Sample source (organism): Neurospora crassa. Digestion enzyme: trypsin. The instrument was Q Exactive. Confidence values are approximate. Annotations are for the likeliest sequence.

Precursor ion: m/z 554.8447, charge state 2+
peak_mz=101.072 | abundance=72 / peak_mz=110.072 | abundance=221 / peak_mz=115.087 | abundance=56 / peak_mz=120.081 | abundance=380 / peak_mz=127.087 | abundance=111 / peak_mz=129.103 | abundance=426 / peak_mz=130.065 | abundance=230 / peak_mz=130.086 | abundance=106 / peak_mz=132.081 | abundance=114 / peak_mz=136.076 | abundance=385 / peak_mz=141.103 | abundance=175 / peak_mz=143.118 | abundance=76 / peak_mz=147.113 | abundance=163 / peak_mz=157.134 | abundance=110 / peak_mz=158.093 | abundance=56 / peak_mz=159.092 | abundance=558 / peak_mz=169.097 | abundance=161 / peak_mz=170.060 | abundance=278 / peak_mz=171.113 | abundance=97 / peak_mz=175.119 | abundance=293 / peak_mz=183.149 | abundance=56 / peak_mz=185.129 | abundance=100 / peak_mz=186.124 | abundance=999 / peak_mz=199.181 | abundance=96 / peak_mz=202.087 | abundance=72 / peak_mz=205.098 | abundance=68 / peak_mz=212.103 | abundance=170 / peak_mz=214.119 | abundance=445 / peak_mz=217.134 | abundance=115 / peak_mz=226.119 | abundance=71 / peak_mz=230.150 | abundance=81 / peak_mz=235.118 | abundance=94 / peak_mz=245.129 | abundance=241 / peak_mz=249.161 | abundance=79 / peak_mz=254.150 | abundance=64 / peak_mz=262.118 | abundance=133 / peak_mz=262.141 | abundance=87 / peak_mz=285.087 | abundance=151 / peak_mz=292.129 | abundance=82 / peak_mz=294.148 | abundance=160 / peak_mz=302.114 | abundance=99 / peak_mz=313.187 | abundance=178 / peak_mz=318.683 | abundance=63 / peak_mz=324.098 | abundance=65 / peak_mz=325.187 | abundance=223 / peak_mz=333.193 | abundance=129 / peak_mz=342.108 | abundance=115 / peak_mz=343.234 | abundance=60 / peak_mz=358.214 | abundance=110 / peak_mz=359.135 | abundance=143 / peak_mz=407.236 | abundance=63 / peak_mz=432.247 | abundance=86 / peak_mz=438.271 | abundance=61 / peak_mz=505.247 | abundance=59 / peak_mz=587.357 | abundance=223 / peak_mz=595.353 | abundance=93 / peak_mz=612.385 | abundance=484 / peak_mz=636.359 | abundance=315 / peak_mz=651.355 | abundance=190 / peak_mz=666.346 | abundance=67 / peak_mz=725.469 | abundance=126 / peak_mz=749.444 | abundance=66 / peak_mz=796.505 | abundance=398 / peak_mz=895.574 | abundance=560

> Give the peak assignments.
y1-17 158.093, y1 175.119, a2 186.124, b2 214.119, b3 313.187, int. IPN 325.187, int. IPNI 438.271, y5-17 595.353, y5 612.385, y6 725.469, y7 796.505, y8 895.574

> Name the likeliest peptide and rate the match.
1) NVVAIPNIIR (firm)

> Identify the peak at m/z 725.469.
m/z 725.469 = y6; the last 6 residues (IPNIIR), charge 1+.

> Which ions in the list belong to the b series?
b2 and b3.

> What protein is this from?
Cation-transporting ATPase 4 (NCU04898, Q7S1D7), residues 1027 to 1036.